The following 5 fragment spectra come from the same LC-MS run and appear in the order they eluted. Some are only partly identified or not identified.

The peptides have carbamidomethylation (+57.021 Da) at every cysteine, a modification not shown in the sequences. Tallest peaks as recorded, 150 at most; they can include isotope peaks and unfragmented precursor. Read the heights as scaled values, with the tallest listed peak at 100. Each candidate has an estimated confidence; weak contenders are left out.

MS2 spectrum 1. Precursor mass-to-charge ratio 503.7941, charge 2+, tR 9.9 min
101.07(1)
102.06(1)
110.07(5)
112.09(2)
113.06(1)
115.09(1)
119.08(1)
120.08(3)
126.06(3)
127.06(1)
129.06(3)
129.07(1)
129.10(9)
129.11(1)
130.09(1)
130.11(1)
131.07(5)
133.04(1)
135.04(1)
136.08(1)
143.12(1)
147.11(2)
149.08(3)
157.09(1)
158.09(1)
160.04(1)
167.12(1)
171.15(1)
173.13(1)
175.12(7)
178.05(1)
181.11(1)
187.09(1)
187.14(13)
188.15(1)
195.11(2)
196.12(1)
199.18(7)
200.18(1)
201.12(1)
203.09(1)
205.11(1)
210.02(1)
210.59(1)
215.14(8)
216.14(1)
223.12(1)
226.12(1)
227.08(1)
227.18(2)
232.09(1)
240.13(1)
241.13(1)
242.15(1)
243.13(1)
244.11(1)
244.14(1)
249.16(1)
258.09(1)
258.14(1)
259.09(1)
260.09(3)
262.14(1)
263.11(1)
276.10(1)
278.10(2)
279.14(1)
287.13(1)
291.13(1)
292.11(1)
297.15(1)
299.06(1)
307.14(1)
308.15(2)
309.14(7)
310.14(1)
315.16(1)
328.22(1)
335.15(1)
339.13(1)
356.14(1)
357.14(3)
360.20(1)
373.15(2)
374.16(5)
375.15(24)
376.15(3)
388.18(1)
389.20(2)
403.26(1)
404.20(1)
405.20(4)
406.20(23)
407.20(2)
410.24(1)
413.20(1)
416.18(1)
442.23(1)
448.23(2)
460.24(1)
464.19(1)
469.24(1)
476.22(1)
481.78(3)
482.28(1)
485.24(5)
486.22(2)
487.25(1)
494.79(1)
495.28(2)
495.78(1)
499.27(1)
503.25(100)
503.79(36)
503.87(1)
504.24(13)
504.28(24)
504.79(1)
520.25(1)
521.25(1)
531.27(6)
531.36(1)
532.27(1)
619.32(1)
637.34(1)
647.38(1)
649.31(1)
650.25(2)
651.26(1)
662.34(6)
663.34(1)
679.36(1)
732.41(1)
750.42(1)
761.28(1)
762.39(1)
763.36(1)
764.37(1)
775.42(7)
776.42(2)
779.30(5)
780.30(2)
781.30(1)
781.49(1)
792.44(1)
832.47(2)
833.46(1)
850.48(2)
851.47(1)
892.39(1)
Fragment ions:
y1: 175.12
y3: 360.20
y5: 679.36
y6: 792.44
b2: 215.14
b3: 328.22
b5: 647.38
b7: 832.47
y1-NH3: 158.09
y4-NH3: 499.27
y5-NH3: 662.34
y6-NH3: 775.42
a2: 187.14
prec-H2O 2+: 494.79
prec-NH3 2+: 495.28
prec 2+: 503.79
immonium R-NH3: 112.09
immonium R: 129.11
immonium Y: 136.08
a2 13C: 188.15
prec-NH3 2+ 13C: 495.78
y5-NH3 13C: 663.34
y6-NH3 13C: 776.42
Peptide: TLIYRANR, probability 75% / TLLYRANR, probability 10%

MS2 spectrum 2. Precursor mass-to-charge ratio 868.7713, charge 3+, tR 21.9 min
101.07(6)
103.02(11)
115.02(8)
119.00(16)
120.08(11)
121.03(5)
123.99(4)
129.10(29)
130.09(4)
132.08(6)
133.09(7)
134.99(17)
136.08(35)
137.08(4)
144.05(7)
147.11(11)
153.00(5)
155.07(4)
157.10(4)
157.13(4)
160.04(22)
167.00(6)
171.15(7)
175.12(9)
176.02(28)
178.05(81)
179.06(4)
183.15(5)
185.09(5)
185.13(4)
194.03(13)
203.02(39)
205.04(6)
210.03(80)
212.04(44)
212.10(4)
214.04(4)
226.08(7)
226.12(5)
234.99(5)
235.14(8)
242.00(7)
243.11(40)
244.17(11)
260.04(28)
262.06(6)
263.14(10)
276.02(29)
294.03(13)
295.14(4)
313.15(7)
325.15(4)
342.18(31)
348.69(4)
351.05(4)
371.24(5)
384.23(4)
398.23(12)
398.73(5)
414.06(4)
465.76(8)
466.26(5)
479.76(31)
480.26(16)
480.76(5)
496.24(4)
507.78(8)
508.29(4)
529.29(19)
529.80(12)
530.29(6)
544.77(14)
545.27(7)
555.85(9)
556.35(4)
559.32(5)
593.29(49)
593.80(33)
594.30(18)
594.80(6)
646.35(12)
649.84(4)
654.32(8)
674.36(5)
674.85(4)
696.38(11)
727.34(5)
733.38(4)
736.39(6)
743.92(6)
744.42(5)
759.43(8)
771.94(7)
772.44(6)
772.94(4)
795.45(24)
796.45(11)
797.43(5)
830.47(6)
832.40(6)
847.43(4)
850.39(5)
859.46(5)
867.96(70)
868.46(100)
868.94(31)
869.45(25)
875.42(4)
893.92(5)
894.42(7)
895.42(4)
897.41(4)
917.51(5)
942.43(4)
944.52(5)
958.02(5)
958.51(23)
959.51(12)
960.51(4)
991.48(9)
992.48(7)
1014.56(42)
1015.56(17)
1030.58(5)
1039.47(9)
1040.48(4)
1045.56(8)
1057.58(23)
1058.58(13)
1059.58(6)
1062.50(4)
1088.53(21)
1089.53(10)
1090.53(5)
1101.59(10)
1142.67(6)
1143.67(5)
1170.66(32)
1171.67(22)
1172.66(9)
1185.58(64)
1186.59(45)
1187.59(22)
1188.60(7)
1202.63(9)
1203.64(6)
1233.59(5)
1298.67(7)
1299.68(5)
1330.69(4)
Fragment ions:
y1: 175.12
y3: 371.24
y5: 559.32
y6: 646.35
y7: 759.43
y8: 830.47
y9: 917.51
y10: 1014.56
y10 2+: 507.78
y11: 1101.59
y12: 1202.63
y13: 1330.69
b2: 243.11
b3: 342.18
b6: 654.32
b2-NH3: 226.08
b3-NH3: 325.15
immonium Q: 101.07
immonium F: 120.08
y10 2+ 13C: 508.29
y10 13C: 1015.56
y12 13C: 1203.64
Peptide: NQVPSQPSTSTFQTSPSALSSTPVR, probability 99%
Precursor error: +3.6 ppm

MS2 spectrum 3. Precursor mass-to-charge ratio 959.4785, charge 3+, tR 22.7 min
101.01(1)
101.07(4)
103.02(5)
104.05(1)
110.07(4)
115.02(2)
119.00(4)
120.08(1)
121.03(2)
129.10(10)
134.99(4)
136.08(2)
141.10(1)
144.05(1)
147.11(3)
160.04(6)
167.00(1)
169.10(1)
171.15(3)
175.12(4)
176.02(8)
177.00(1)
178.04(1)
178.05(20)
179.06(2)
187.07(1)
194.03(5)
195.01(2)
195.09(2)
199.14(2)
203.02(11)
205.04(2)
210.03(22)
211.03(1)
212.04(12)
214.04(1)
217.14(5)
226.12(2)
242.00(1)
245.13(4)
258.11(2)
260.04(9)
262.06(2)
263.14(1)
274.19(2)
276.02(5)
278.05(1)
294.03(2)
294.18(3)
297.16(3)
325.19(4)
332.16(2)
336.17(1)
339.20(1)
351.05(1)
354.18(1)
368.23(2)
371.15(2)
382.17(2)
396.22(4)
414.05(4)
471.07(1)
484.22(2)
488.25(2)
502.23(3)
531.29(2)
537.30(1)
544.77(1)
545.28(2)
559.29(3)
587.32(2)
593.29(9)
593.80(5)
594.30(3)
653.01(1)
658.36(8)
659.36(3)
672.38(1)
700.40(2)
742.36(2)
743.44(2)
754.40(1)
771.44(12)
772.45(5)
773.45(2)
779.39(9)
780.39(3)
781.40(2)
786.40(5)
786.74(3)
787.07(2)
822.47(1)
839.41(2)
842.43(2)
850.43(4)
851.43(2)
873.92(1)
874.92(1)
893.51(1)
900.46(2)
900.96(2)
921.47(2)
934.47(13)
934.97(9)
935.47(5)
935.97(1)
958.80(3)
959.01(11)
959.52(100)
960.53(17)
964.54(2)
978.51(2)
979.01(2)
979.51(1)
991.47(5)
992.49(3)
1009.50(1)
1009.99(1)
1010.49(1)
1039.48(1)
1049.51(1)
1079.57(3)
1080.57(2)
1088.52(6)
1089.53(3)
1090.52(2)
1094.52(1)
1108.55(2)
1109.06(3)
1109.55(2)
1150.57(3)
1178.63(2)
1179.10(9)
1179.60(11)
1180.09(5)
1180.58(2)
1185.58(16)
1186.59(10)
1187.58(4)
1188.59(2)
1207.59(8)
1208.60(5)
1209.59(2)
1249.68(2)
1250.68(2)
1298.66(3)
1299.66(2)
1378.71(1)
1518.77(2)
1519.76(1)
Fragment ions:
y1: 175.12
y4: 545.28
y6: 779.39
y7: 850.43
y8: 921.47
y9: 1049.51
y10: 1150.57
y14: 1518.77
y22 2+: 1179.10
b2: 245.13
b3: 332.16
y15-H2O 2+: 786.40
b5-H2O: 502.23
a2: 217.14
immonium Q: 101.07
immonium M: 104.05
immonium H: 110.07
y7 13C: 851.43
y22 2+ 13C: 1179.60
y22 2+ 13C2: 1180.09
y22 2+ 13C3: 1180.58
y14 13C: 1519.76
Peptide: MLSSTPPTQIACAPSAITQAAPHQQNR, probability 90%
Precursor error: +2.4 ppm

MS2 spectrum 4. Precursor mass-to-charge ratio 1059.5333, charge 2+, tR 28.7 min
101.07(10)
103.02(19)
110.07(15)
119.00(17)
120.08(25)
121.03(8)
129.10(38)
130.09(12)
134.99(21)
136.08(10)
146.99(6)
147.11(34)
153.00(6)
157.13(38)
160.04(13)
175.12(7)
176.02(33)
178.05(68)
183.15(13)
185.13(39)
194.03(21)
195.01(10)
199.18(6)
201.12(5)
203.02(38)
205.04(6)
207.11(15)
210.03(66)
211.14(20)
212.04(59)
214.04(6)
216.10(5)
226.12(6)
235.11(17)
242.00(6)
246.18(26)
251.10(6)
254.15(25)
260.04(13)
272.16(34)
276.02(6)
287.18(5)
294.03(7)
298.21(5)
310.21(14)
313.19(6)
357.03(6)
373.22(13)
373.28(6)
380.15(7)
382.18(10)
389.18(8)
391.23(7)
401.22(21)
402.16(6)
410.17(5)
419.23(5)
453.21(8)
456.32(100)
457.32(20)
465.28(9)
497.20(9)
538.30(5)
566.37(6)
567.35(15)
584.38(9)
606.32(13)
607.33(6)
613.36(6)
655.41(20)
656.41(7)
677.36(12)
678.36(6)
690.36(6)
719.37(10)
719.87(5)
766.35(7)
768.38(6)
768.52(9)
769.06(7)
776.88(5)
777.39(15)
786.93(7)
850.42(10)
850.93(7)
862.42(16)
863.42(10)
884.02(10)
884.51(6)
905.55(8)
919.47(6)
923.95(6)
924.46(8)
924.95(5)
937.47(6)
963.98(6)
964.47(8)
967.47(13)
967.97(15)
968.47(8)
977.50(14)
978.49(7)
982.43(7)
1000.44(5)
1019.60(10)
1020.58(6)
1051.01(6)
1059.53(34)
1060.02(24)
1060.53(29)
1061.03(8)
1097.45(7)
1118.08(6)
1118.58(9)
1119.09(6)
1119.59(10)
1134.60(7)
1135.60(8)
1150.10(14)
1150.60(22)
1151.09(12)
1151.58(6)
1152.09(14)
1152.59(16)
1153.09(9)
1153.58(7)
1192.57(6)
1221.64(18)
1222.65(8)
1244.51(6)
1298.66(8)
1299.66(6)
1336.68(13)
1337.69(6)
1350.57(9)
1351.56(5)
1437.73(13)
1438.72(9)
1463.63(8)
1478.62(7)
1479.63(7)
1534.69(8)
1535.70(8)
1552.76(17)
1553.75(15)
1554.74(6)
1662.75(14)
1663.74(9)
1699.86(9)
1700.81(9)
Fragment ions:
y1: 147.11
y2: 246.18
y4: 456.32
y5: 584.38
y6: 655.41
y8: 905.55
y9: 1019.60
y11: 1221.64
y12: 1336.68
y13: 1437.73
y13 2+: 719.37
y14: 1552.76
y14 2+: 776.88
y15 2+: 850.42
y16 2+: 923.95
y17 2+: 967.47
b2: 185.13
b3: 272.16
b4: 419.23
b12: 1350.57
b13: 1463.63
b14: 1534.69
b15: 1662.75
y1-H2O: 129.10
y1-NH3: 130.09
y5-NH3: 567.35
y14-NH3 2+: 768.38
b3-H2O: 254.15
b4-H2O: 401.22
a2: 157.13
a4: 391.23
prec-NH3 2+: 1051.01
prec 2+: 1059.53
int PLV: 310.21
int LAQ: 313.19
int SFF: 382.18
int FFD: 410.17
int SFFD: 497.20
immonium Q: 101.07
immonium H: 110.07
immonium F: 120.08
y4 13C: 457.32
y6 13C: 656.41
y13 2+ 13C: 719.87
y15 2+ 13C: 850.93
y16 2+ 13C: 924.46
y16 2+ 13C2: 924.95
y17 2+ 13C: 967.97
y17 2+ 13C2: 968.47
y11 13C: 1222.65
y12 13C: 1337.69
b14 13C: 1535.70
Peptide: AISFFDTDSDNHLAQPLVK, probability 99%
Precursor error: +4.3 ppm

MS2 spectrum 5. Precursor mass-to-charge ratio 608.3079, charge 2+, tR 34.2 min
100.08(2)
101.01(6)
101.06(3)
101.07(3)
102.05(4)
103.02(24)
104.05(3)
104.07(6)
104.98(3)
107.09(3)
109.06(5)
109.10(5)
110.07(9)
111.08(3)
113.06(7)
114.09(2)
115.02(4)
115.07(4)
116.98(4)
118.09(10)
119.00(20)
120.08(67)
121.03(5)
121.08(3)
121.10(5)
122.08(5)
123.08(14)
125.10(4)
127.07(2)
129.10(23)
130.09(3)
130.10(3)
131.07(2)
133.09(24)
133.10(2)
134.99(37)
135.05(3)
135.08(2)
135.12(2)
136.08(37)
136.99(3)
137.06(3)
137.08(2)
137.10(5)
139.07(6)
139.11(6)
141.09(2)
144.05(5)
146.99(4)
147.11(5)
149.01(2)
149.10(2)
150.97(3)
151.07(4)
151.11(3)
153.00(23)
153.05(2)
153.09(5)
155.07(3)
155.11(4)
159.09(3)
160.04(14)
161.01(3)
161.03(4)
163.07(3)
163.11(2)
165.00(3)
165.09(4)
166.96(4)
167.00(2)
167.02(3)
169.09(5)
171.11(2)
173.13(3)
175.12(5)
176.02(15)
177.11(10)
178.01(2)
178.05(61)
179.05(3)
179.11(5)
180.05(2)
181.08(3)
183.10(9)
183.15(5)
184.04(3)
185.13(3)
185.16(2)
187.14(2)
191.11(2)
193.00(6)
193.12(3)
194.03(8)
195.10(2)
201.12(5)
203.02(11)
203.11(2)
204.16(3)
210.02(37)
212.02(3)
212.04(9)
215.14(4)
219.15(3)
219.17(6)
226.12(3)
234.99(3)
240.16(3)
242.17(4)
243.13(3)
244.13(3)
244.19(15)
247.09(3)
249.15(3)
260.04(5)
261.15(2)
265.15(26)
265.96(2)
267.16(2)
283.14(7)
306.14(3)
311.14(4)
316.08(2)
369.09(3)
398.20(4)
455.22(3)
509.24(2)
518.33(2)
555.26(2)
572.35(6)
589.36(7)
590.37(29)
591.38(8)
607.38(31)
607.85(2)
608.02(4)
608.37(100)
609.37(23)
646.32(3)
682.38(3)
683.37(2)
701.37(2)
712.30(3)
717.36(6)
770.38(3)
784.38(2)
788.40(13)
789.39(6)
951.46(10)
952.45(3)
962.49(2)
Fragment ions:
y1: 118.09
y2: 265.15
y6: 683.37
b2: 244.13
b6: 646.32
b7: 717.36
b8: 788.40
b9: 951.46
y1-H2O: 100.08
b2-H2O: 226.12
b8-H2O: 770.38
int AAY: 306.14
immonium M: 104.05
immonium F: 120.08
immonium Y: 136.08
immonium F 13C: 121.08
immonium Y 13C: 137.08
Peptide: DKMSALAAYFV, probability 99%
Precursor error: +0.6 ppm

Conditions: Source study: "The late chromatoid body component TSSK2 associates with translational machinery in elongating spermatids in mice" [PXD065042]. The sample material stems from Mus musculus. Sample conditions: strain: C57BL/6; material: testis lysate; treatment: anti-TSSK2 immunoprecipitation; extract: co-immunoprecipitation on Protein G beads. The protease used was trypsin. The measurements used Q Exactive HF as the mass spectrometer and HCD for fragmentation.